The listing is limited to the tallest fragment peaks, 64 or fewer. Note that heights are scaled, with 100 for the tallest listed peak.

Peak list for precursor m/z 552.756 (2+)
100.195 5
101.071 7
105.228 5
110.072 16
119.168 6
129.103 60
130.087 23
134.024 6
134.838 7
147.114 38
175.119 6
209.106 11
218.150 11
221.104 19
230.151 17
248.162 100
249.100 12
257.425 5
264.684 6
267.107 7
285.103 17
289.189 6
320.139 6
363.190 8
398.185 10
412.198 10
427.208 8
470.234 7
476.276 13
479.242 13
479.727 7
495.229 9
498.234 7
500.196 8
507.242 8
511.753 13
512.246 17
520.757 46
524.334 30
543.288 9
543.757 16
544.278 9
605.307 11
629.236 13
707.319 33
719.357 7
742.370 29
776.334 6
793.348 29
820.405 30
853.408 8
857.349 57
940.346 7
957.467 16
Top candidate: M[Oxidation]SQHEIDTK
Posterior probability: 99%
Mods: oxidation on M1
Matched intensity: 61%
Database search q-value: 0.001
From protein: Chemotaxis protein (C3Y92_16585, A0A4P6HNF8)
Residues: 39-47
Observed mass: 1103.497 Da
Fragment annotation: [(147.114, "y1"), (248.162, "y2"), (363.190, "y3"), (476.276, "y4"), (605.307, "y5"), (742.370, "y6"), (957.467, "y8"), (479.242, "y8^2"), (500.196, "b4"), (629.236, "b5"), (857.349, "b7"), (129.103, "y1-H2O"), (130.087, "y1-NH3"), (230.151, "y2-H2O"), (853.408, "y7-NH3"), (427.208, "y7-NH3^2"), (470.234, "y8-H2O^2"), (793.348, "b7-CH4SO"), (520.757, "precursor-CH4SO^2"), (543.757, "precursor-H2O^2"), (101.071, "Imm-Q"), (110.072, "Imm-H")]

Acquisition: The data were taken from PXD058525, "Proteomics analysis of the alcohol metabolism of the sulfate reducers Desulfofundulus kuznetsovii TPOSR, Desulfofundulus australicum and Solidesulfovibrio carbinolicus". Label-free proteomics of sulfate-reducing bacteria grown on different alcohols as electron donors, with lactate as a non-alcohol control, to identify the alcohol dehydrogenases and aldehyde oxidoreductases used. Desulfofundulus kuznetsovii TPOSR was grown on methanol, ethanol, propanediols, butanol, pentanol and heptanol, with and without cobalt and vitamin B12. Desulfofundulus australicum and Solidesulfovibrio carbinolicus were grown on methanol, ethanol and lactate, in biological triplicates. Cleaved with trypsin. MS2 spectra: HCD, acquired on Orbitrap Exploris 480.